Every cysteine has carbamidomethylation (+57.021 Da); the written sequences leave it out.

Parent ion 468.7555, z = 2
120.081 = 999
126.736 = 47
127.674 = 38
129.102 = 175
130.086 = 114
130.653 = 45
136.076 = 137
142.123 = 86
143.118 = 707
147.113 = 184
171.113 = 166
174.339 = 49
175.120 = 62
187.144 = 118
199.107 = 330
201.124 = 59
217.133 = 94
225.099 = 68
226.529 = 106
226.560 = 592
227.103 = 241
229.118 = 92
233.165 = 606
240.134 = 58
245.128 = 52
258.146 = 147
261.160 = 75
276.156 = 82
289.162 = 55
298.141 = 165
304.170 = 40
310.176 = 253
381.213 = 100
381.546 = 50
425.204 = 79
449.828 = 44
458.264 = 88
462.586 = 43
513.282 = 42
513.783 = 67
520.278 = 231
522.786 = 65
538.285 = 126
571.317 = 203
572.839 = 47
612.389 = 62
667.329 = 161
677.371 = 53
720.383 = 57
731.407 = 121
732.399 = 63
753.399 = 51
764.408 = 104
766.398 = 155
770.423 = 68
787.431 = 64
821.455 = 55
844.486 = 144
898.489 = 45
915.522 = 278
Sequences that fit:
1) GLVELDYK (prob. 99%)
Mods: none | Molecular formula: C43H69N9O14 | Theoretical neutral mass: 935.4964 Da | Precursor error: +0.1 ppm | Share of listed intensity explained: 30% | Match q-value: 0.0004 | From protein: DUF1682-domain-containing protein (FOMPIDRAFT_1142145, S8EFJ4) | Location: 133-140 | Stretches of unproven order: G1-L2
Assigned peaks: 143.118: a2; 310.176: y2; 520.278: y4-H2O; 147.113: y1; 129.102: y1-H2O; 171.113: b2; 667.329: y5; 766.398: y6; 136.076: imm Y; 538.285: y4; 130.086: y1-NH3; 381.213: b4-H2O; 425.204: y3

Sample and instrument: In terms of species, the sample is from Fomitopsis pinicola. Digestion: trypsin. Instrument used: Orbitrap Exploris 480.